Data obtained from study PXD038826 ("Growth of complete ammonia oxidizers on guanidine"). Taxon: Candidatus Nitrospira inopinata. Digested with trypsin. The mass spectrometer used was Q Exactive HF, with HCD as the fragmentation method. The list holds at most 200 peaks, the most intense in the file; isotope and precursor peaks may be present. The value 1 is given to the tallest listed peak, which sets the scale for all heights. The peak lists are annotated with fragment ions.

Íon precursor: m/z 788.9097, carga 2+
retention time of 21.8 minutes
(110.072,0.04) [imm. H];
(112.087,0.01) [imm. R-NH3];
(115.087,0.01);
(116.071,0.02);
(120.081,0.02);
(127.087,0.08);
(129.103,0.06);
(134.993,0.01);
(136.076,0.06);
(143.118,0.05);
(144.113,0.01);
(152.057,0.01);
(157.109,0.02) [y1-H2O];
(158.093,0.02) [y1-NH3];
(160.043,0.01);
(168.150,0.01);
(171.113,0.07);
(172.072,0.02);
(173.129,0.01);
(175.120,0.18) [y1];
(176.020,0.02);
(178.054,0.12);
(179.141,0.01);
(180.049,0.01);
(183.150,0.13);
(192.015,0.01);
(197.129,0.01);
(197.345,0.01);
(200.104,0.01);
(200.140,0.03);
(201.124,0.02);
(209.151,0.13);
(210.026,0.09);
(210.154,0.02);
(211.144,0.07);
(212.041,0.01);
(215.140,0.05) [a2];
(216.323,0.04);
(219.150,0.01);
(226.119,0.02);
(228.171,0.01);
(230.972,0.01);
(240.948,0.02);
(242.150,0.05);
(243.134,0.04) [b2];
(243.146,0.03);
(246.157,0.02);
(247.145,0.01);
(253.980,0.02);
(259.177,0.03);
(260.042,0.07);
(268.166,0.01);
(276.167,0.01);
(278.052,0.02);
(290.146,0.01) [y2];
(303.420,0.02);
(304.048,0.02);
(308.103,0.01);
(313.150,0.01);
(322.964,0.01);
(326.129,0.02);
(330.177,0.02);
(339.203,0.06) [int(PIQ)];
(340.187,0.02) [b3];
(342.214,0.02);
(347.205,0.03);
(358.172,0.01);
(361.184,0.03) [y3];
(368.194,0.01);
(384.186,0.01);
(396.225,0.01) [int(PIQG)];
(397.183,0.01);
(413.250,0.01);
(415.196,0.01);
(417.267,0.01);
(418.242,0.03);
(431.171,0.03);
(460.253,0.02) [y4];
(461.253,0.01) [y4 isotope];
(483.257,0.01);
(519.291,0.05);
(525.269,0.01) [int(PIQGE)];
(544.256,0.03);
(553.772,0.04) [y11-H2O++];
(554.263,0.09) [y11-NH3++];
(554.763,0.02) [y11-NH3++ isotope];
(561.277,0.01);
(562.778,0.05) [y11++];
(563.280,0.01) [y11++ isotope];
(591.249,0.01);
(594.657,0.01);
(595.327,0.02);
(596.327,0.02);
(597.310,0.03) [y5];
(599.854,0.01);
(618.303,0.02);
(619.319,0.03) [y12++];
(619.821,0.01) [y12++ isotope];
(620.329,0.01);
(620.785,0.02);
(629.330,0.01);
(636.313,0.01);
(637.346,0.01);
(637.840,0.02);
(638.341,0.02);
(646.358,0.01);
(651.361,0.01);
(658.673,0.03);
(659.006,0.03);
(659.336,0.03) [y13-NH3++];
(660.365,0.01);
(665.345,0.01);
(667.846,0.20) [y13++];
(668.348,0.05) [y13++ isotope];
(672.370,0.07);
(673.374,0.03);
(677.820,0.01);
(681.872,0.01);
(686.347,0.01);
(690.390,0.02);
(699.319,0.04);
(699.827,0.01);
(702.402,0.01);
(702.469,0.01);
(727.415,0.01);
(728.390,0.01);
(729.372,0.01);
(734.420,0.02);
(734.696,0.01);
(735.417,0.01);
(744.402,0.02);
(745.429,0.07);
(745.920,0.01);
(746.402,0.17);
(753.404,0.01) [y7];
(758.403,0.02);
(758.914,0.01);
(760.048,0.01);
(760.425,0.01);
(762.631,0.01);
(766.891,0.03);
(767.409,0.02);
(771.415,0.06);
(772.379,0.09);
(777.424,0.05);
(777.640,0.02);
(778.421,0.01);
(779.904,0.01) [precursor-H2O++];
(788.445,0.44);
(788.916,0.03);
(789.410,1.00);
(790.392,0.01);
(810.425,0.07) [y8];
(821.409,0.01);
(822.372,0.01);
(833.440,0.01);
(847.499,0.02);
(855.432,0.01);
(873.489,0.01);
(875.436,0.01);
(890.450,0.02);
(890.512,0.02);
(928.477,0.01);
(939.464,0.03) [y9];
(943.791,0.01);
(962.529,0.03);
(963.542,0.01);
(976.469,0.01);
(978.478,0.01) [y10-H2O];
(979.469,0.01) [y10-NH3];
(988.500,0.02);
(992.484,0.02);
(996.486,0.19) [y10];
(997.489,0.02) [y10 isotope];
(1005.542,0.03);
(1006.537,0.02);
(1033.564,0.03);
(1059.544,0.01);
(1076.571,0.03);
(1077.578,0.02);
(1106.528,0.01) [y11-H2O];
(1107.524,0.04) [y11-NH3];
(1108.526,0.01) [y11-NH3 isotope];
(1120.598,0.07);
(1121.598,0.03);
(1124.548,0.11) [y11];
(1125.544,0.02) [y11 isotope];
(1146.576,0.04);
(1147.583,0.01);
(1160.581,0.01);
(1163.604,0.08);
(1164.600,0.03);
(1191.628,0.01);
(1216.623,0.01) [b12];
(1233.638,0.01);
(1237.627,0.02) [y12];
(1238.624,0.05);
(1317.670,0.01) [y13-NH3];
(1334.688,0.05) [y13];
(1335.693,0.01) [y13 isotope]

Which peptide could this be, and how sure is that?
LEPIQGEGGVHVADR (confidence 0.99)